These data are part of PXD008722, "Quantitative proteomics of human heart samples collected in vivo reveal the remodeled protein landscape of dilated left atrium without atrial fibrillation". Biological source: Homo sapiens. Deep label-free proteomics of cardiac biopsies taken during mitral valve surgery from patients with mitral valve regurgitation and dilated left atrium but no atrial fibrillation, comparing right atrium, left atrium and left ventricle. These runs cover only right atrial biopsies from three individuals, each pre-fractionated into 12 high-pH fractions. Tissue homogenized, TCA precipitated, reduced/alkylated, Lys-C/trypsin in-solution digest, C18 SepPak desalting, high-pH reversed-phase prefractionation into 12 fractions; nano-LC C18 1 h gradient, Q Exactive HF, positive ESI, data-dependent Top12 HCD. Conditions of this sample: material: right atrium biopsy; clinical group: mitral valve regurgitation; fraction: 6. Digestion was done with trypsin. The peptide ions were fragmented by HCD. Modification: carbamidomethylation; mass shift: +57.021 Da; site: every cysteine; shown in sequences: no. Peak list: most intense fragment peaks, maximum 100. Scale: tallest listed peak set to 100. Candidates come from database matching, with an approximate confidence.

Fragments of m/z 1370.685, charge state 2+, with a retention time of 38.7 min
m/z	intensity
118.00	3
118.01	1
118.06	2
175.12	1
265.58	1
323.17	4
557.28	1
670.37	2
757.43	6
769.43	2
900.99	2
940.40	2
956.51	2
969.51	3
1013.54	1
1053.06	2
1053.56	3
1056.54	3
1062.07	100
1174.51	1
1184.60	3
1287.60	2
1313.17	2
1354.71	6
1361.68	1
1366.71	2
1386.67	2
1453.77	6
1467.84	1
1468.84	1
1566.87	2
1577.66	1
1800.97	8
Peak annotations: 175.12: y1; 323.17: internal-PPQ; 557.28: internal-PPQPH; 670.37: internal-PPQPHI; 757.43: y7; 900.99: y17²⁺; 940.40: b10; 956.51: y18-NH3²⁺; 969.51: y9; 1013.54: y19²⁺; 1053.06: y20-H2O²⁺; 1053.56: y20-NH3²⁺; 1056.54: y10; 1062.07: y20²⁺; 1174.51: b12; 1184.60: y11; 1287.60: b13; 1313.17: y26²⁺; 1354.71: y13; 1361.68: precursor-H2O²⁺; 1386.67: b14; 1453.77: y14; 1566.87: y15; 1800.97: y17
Best candidate: DSTGAADPPQPHIVGIQSPDQQAALAR
Reliability: strong, 90%
Not ruled out: none in contention
PTMs: none
Chemical formula: C116H186N36O41
Calculated mass: 2739.3576 Da
Share of listed intensity explained: 91%
Bonds covered: 12 of 26
Source protein: Evolutionarily conserved signaling intermediate in Toll pathway, mitochondrial (ECSIT, Q9BQ95)
Location: 252-278
Taxon: Homo sapiens
Precursor neutral mass: 2739.355 Da
Residues the ladder does not order: S2-D7, P9-Q10, P11-H12, G15-I16, P19-D20, Q21-A26